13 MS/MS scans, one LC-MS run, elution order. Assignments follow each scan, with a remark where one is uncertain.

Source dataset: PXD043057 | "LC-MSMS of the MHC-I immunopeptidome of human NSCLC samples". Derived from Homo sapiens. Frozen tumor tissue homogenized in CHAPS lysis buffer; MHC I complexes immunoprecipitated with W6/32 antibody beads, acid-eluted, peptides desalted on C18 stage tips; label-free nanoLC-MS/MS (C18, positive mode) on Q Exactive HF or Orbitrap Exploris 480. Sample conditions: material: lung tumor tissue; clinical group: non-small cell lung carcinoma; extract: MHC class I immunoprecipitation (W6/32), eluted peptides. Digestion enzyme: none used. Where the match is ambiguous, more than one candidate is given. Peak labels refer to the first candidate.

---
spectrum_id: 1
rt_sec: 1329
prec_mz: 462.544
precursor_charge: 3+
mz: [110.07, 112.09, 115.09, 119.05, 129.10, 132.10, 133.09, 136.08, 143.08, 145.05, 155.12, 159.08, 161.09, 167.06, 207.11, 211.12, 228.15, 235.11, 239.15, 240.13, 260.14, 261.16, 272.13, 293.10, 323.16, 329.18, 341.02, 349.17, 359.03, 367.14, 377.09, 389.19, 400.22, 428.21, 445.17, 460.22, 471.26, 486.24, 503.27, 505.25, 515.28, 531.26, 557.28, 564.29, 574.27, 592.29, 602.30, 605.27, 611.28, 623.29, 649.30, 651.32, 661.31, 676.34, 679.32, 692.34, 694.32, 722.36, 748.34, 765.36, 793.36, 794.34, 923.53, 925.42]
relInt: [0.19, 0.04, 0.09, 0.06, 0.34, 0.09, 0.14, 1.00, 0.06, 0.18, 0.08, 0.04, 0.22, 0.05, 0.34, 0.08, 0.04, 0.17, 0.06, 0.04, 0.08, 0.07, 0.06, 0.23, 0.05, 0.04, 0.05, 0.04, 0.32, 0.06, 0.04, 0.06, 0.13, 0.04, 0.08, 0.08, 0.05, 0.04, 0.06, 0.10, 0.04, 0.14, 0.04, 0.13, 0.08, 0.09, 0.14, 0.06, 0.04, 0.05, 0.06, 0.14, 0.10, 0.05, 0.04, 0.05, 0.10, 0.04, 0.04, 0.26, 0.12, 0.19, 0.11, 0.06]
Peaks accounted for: -
Proposed peptide: no confident match

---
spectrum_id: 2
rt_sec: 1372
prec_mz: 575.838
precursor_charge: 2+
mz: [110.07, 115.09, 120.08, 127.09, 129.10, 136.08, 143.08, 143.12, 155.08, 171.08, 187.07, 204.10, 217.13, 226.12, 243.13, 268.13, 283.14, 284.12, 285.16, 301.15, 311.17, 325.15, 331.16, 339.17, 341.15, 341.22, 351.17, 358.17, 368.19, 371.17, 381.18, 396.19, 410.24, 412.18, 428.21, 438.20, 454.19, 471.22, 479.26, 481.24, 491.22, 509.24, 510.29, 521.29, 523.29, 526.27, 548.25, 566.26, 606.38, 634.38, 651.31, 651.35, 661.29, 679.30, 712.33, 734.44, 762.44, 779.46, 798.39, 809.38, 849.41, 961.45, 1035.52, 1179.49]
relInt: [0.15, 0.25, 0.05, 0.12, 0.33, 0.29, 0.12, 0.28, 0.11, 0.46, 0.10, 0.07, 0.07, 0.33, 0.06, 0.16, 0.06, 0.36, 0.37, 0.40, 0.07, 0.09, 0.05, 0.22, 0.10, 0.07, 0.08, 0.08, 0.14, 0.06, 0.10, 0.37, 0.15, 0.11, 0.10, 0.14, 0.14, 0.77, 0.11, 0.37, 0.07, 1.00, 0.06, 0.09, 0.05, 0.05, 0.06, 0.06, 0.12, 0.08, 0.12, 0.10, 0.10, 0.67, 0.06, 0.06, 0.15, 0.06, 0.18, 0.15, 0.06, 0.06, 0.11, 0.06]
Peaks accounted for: imm(H) at 110.07; y(2)-H2O at 243.13; b(8)(2+) at 510.29; b(4) at 521.29; a(5) at 606.38; b(5) at 634.38; a(6) at 734.44; b(6) at 762.44
Proposed peptide: IRHNIQKEL
Conf.: uncertain

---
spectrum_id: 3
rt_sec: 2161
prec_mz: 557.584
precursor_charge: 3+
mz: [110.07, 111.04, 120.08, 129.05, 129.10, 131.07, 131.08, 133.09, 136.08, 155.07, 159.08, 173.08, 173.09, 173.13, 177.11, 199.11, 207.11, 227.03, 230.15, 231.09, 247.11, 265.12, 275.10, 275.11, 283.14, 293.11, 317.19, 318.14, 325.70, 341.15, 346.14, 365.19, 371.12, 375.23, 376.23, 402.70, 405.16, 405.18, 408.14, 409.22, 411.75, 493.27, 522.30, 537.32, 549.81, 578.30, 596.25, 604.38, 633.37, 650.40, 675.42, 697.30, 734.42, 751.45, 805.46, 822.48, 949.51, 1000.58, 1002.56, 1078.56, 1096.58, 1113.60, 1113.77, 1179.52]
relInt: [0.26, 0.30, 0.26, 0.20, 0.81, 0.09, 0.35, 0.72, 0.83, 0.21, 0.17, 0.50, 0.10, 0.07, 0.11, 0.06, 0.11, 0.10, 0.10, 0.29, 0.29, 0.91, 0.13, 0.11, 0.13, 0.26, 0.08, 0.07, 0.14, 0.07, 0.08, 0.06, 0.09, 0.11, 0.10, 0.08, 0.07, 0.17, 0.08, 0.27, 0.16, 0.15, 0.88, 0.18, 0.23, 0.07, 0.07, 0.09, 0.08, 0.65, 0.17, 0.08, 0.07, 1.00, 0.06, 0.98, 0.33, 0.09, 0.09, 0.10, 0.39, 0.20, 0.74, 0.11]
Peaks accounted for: -
Proposed peptide: not identified
Part of the spectrum fits: EYATKISRF, 2+, precursor 557.80. Ions: b(2) at 293.11; y(3) at 409.22; y(4) at 522.30; y(5) at 650.40; y(6) at 751.45; y(7) at 822.48; b(8) at 949.51

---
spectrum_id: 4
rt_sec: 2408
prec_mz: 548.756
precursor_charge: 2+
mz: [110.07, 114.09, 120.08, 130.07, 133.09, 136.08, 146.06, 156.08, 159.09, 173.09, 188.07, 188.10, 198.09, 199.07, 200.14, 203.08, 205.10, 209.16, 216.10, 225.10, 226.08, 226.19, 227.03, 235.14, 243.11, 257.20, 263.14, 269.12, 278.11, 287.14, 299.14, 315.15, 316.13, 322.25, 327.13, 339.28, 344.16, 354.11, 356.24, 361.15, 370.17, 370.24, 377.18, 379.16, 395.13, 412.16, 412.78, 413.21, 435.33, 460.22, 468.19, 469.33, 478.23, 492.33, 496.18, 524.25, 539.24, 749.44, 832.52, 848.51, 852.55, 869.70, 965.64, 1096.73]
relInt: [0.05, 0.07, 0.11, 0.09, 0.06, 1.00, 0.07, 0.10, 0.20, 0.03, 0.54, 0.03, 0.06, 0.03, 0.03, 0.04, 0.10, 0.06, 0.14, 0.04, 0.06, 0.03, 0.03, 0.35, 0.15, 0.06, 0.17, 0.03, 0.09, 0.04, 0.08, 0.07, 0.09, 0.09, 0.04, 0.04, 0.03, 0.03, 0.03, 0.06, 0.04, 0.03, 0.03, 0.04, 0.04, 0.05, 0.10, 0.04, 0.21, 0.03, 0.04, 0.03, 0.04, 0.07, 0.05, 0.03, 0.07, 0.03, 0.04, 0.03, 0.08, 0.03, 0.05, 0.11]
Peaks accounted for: -
Proposed peptide: unidentified

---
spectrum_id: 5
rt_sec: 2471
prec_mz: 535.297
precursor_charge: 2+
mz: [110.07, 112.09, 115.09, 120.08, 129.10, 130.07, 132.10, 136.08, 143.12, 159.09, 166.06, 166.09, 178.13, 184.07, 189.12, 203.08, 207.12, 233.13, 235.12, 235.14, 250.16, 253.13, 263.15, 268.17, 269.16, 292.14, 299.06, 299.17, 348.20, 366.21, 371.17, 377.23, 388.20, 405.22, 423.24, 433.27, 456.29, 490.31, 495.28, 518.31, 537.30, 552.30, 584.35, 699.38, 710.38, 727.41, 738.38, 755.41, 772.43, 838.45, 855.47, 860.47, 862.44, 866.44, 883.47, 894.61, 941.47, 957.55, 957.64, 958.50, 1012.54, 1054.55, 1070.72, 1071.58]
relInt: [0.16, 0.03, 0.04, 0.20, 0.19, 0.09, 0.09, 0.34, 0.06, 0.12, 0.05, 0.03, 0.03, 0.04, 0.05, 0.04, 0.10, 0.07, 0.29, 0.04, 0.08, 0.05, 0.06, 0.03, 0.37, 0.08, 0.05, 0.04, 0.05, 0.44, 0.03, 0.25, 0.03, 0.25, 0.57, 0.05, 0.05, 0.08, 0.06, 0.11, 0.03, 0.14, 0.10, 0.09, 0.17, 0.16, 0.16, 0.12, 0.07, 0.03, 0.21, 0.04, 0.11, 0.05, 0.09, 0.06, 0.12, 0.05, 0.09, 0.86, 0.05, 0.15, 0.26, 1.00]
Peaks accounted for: -
Proposed peptide: not identified

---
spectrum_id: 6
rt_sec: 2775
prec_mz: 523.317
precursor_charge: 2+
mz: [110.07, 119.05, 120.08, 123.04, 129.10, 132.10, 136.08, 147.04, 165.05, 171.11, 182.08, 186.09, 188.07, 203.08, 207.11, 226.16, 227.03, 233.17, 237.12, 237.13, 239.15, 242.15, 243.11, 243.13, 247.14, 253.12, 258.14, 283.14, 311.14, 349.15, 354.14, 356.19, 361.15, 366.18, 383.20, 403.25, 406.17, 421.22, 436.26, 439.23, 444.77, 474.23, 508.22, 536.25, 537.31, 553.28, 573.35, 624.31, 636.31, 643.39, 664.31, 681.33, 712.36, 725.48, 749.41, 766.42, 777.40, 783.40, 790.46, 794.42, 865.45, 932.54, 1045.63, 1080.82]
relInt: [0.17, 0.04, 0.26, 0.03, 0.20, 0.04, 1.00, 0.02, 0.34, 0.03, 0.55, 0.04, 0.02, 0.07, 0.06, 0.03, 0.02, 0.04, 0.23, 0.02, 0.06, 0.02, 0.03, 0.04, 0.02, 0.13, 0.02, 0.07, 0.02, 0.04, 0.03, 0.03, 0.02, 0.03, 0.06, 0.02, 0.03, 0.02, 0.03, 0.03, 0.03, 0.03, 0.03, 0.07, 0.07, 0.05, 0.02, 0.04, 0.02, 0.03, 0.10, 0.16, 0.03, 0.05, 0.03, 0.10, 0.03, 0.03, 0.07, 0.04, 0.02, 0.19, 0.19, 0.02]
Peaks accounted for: imm(F) at 120.08; y(1) at 132.10; b(2)-NH3 at 239.15; y(2)-H2O at 242.15; y(2)-NH3 at 243.13; b(3) at 403.25; b(5) at 573.35; y(6) at 643.39; y(7) at 790.46; precursor at 1045.63
Proposed peptide: VRFGIGRQL
Conf.: probable
Probable second peptide in the scan: KFYNAGLAY, 2+, precursor 523.77. Ions: y(1) at 182.08; y(2) at 253.12; b(3) at 439.23; b(4) at 553.28; b(5) at 624.31; b(6) at 681.33; b(7) at 794.42

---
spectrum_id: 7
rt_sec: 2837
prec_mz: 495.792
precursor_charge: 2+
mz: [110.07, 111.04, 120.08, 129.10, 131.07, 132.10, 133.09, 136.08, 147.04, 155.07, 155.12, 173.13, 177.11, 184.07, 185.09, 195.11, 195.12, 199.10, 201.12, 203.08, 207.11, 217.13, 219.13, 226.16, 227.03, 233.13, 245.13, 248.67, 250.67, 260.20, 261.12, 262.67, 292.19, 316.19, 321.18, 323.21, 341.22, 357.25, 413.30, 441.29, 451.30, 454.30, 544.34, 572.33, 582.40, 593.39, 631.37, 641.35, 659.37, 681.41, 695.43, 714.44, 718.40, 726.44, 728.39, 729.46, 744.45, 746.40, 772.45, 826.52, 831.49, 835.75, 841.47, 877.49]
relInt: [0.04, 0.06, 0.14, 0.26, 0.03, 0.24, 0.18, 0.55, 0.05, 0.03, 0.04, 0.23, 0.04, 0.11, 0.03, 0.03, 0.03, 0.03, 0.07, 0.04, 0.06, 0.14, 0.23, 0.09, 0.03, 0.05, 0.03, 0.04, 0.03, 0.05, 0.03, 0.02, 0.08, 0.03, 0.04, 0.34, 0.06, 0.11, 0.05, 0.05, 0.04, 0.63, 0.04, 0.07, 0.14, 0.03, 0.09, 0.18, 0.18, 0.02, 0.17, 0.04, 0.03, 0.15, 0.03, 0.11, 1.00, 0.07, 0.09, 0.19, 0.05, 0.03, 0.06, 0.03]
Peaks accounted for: y(1) at 132.10; y(2)-H2O at 201.12; y(2) at 219.13; b(6)-H2O(2+) at 321.18; a(4) at 413.30; b(4) at 441.29; a(5) at 544.34; b(5) at 572.33; a(6) at 631.37; b(6)-H2O at 641.35; b(6) at 659.37; a(7) at 744.45; b(7) at 772.45; b(8)-H2O at 841.47
Proposed peptide: GRKVMSISI
Conf.: probable

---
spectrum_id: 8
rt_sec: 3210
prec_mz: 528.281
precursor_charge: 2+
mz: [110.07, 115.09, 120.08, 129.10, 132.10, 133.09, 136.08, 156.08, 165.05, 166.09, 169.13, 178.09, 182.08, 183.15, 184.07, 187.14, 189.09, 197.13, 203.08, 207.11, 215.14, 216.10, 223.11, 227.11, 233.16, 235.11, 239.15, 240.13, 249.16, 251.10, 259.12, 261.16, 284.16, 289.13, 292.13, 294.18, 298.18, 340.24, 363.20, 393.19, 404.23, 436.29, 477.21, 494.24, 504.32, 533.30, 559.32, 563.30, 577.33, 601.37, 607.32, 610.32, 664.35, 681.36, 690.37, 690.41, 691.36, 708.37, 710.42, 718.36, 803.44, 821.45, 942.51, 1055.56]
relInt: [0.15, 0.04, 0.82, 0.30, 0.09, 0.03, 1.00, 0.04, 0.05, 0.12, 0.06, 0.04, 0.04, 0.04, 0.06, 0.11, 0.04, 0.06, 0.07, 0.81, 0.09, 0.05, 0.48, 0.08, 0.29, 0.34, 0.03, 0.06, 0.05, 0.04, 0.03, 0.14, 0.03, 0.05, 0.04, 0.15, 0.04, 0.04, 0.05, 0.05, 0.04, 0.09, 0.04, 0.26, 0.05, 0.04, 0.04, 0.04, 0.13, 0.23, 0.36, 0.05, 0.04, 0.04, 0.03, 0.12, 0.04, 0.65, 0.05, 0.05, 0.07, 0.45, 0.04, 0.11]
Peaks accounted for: imm(Y) at 136.08; int LT-CO at 187.14; int TS at 189.09; int LT-H2O at 197.13; a(2) at 207.11; int LT at 215.14; b(2) at 235.11; y(2)-NH3 at 289.13; y(3) at 393.19; y(4)-NH3 at 477.21; y(4) at 494.24; y(5) at 607.32; y(6)-H2O at 690.37; y(6) at 708.37; y(7)-H2O at 803.44; y(7) at 821.45; precursor at 1055.56
Proposed peptide: AYLTLTSRM
Conf.: secure

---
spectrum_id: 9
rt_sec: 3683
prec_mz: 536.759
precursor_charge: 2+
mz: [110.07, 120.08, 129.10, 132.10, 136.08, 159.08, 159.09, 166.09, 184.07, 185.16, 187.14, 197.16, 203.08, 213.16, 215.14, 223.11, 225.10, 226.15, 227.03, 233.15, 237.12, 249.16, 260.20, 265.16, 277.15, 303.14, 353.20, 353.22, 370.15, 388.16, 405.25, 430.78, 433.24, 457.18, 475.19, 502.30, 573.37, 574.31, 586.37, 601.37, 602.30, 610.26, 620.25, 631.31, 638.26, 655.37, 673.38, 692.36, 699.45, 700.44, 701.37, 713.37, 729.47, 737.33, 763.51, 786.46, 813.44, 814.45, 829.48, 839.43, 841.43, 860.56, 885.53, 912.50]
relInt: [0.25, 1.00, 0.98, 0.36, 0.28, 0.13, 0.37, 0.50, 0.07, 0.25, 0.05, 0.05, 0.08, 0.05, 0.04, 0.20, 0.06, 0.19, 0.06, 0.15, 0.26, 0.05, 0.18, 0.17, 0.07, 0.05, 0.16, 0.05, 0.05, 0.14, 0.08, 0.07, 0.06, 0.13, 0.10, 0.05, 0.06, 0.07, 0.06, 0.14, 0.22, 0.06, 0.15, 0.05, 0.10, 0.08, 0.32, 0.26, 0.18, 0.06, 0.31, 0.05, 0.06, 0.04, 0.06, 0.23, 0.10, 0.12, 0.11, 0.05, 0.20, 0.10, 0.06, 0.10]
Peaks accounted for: imm(H) at 110.07; imm(F) at 120.08; imm(Y) at 136.08; y(1) at 166.09; y(2) at 223.11; b(3)-H2O at 370.15; b(3) at 388.16; int YVIG at 433.24; b(4)-H2O at 457.18; b(4) at 475.19; a(5) at 610.26; b(5)-H2O at 620.25; b(5) at 638.26; b(6) at 737.33
Proposed peptide: SYHSYVIGF
Conf.: secure

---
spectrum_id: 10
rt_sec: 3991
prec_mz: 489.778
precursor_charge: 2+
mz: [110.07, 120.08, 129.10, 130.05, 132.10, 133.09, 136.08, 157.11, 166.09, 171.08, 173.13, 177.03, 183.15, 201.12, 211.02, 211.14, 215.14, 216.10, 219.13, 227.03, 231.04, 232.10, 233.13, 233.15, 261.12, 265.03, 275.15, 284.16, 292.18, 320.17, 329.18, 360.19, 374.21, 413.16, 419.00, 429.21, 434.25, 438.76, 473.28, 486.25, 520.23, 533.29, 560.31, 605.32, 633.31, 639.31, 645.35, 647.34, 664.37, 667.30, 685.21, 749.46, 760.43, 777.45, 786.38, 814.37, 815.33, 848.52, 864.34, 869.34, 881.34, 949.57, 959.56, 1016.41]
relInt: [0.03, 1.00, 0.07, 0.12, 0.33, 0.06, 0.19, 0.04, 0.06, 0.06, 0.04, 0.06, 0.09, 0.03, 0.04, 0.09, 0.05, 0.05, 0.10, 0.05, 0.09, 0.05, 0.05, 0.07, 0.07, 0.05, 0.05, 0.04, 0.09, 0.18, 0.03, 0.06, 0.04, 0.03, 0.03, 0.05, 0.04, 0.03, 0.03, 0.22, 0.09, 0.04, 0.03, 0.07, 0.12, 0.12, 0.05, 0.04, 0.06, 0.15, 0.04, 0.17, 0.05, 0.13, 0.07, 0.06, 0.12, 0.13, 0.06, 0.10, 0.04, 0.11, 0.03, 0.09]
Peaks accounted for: y(1) at 132.10; imm(Y) at 136.08; a(2) at 183.15; y(2)-H2O at 201.12; b(2) at 211.14; y(2) at 219.13; b(3) at 374.21; b(4) at 473.28; b(5) at 560.31; b(7) at 760.43
Proposed peptide: LPYVSVTSL
Conf.: probable

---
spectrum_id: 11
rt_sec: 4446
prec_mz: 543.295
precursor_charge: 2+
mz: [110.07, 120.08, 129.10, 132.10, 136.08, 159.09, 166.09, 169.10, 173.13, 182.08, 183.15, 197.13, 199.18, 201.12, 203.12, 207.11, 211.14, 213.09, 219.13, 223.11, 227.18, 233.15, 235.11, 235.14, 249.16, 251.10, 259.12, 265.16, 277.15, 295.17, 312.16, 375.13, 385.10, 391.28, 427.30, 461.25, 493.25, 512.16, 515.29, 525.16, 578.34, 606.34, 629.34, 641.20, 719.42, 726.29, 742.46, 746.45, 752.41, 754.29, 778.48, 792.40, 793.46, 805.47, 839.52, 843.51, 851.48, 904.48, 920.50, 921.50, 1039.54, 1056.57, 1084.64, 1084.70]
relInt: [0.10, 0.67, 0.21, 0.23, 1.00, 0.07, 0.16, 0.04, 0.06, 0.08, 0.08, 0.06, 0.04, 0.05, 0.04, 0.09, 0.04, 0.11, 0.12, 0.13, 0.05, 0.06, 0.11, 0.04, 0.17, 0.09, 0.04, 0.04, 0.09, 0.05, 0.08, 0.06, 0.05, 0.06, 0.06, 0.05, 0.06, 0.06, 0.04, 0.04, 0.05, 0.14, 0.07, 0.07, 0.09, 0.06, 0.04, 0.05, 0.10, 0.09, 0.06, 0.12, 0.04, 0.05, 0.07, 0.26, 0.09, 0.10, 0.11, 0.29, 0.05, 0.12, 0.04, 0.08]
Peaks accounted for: -
Proposed peptide: not identified

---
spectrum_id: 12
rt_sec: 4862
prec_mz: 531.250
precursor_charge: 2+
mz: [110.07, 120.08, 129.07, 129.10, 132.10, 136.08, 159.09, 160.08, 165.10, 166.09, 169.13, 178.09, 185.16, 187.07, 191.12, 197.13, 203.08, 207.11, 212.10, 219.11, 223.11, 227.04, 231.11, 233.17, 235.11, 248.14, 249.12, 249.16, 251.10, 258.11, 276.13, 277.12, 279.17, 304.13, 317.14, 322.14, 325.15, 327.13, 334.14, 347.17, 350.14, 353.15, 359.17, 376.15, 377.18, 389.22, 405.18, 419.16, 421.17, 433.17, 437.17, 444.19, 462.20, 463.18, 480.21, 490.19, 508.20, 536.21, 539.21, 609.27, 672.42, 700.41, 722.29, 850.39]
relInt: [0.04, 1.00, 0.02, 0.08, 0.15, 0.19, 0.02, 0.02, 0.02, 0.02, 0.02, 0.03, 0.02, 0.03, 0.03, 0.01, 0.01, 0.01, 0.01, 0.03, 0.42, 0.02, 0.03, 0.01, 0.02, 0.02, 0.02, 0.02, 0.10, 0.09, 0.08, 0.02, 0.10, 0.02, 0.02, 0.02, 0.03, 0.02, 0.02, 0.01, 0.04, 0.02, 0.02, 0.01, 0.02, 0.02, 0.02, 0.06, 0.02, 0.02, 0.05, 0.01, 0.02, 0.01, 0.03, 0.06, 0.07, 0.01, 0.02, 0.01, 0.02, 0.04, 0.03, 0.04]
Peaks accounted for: imm(F) at 120.08; y(1) at 132.10; imm(Y) at 136.08; int AD at 187.07; int AF-CO at 191.12; int YA-CO at 207.11; int AF at 219.11; a(2) at 223.11; int YA at 235.11; int FQ-CO at 248.14; b(2) at 251.10; int ADA at 258.11; int FQ at 276.13; y(2) at 279.17; b(3)-H2O at 304.13; b(3) at 322.14; int DAF at 334.14; int AFQ at 347.17; int YAD at 350.14; y(3)-H2O at 389.22; int ADAF at 405.18; b(4)-H2O at 419.16; int YADA at 421.17; b(4) at 437.17; int DAFQ at 462.20; a(5) at 480.21; b(5)-H2O at 490.19; b(5) at 508.20
Proposed peptide: SYADAFQFL
Conf.: probable

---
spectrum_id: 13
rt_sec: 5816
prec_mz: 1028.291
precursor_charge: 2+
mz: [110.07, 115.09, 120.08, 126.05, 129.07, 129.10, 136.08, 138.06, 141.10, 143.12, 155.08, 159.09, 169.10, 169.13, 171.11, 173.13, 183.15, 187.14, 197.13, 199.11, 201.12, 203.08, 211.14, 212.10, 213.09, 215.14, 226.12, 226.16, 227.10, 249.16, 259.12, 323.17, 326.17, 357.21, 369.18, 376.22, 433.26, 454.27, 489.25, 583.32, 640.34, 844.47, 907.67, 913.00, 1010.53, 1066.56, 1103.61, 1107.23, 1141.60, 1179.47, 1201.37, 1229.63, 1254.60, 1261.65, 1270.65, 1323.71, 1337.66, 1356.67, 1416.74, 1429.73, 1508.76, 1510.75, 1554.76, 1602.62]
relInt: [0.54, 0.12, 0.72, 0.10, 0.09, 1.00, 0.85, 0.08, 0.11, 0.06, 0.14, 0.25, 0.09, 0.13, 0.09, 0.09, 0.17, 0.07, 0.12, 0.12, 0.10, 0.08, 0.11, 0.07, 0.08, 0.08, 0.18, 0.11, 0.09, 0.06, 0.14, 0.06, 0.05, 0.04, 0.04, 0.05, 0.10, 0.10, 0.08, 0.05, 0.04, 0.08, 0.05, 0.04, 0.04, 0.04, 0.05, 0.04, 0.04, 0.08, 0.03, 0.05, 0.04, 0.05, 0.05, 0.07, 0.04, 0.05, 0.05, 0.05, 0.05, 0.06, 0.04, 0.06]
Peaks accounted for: -
Proposed peptide: unidentified